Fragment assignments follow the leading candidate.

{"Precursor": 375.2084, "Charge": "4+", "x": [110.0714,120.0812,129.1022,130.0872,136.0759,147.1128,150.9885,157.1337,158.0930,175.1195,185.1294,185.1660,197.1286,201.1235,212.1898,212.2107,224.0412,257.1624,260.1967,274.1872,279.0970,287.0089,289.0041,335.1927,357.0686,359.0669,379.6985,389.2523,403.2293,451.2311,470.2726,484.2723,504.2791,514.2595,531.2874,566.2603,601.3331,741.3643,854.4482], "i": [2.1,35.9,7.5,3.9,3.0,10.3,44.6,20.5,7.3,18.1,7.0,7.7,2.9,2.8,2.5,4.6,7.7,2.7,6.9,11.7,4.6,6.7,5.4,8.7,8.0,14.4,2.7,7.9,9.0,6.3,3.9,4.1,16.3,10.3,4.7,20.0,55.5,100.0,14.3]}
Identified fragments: b6 = 741.3643; y1 = 175.1195; b7 = 854.4482; y2 = 274.1872; y4-17 = 514.2595; y3 = 403.2293; y1-17 = 158.0930; y4 = 531.2874; b8(2+) = 484.2723; y2-17 = 257.1624
Proposed peptide: SRRPEDIIQEVR (secure)
Calculated mass: 1496.8059 Da
Matched intensity: 36%

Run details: The sample analysed here came from Bacillus subtilis subsp. subtilis str. 168. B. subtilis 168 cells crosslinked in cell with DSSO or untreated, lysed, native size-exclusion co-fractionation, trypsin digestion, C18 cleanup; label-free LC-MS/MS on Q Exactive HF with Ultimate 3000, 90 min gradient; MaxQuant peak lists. Sample details: strain: 168. For digestion, trypsin was used.